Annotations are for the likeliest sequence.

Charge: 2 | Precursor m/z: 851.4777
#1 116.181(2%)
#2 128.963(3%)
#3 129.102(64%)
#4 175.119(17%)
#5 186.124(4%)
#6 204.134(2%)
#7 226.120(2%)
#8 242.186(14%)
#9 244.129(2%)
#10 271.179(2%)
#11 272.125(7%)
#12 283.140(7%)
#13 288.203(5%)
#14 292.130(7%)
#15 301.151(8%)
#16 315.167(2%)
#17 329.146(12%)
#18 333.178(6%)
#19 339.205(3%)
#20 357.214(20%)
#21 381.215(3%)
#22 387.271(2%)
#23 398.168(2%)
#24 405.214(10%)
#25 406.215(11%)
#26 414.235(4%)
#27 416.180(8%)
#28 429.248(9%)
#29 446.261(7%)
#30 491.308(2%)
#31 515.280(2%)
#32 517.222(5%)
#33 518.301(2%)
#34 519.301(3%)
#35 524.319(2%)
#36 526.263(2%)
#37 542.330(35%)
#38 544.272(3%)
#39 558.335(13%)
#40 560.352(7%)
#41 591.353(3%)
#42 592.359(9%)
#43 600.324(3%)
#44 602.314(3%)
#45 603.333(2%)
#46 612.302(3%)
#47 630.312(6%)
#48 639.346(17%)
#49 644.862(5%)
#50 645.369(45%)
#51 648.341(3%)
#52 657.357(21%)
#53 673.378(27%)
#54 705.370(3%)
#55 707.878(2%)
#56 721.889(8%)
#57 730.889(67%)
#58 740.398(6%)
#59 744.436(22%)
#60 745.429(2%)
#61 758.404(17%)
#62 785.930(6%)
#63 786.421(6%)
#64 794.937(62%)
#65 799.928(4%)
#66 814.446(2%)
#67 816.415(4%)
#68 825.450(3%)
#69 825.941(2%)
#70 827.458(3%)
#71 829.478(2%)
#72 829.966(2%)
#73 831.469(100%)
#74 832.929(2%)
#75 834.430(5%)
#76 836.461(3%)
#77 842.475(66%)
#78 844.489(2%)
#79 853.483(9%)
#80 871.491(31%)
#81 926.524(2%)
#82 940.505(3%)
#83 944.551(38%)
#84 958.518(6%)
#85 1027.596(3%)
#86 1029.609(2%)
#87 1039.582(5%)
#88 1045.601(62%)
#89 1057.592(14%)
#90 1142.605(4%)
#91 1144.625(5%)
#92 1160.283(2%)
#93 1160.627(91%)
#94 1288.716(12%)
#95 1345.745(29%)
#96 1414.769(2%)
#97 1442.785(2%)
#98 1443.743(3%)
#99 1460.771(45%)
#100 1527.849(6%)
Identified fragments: y1+ 175.119 | y2+ 288.203 | y3+ 387.271 | y5+ 558.335 | y6+ 645.369 | y7+ 744.436 | y8+ 831.469 | y9+ 944.551 | y10+ 1045.601 | y11+ 1160.627 | y12+ 1288.716 | y12++ 644.862 | y13+ 1345.745 | y13++ 673.378 | y14+ 1460.771 | y14++ 730.889 | y15++ 794.937 | b2+ 242.186 | b3+ 357.214 | b4+ 414.235 | b5+ 542.330 | b6+ 657.357 | b7+ 758.404 | b8+ 871.491 | b9+ 958.518 | b10+ 1057.592 | b11+ 1144.625 | b14++ 707.878 | b15+ 1527.849 | y2-NH3+ 271.179 | y8-NH3+ 814.446 | y10-H2O+ 1027.596 | y14-NH3+ 1443.743 | y14-H2O++ 721.889 | y15-H2O++ 785.930 | y15-NH3++ 786.421 | b3-H2O+ 339.205 | b5-H2O+ 524.319 | b6-H2O+ 639.346 | b7-H2O+ 740.398 | b8-H2O+ 853.483 | b9-H2O+ 940.505 | b10-H2O+ 1039.582 | p-H2O++ 842.475 | internal GK 186.124 | internal KD 244.129 | internal KDG 301.151 | internal DGKD 416.180 | internal KDGK 429.248
Candidate: IKDGKDTISVSGNVLR
Confidence: 99%
Formula: C72H128N22O25; Monoisotopic mass: 1700.9421 Da; Precursor error: -0.7 ppm; Explained intensity: 80%; Cleavages seen: 14 of 15; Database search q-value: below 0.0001; Source protein: Isocitrate dehydrogenase [NADP] (Celly_0015, F0RFA8); Protein positions: 528-543; Species: Cellulophaga lytica; Order not fixed by the main ion series: G12-N13

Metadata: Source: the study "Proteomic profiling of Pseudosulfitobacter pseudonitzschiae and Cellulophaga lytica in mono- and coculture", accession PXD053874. The study's record names Cellulophaga lytica and Pseudosulfitobacter pseudonitzschiae. The sample: material: cells from agar colonies; medium: RMAR agar (1.2% agar). The proteins had been digested by trypsin. The measurements used Orbitrap Exploris 480 as the mass spectrometer and HCD for fragmentation.